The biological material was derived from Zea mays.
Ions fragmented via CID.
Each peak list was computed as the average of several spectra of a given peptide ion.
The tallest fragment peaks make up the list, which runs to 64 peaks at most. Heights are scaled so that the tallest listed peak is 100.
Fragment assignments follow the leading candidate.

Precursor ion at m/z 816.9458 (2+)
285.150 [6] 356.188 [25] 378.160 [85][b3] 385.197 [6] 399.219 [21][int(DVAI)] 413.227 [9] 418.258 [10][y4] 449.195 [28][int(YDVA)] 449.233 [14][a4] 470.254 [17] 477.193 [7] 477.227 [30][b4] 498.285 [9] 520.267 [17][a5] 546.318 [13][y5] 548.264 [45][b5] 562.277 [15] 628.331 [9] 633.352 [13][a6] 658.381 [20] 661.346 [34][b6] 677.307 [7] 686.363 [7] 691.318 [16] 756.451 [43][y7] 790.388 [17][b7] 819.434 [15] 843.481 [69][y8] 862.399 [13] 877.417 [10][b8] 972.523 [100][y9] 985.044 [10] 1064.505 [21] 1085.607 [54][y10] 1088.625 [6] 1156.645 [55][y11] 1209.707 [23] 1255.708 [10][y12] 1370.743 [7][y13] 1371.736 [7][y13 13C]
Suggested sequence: VYDVAIESPLQLASK [99%]
Mods: none
Elemental formula: C74H121N17O24
Monoisotopic mass: 1631.8770 Da
Share of listed intensity explained: 74%
Order taken from the database: V1-Y2, P9-L10, L12-K15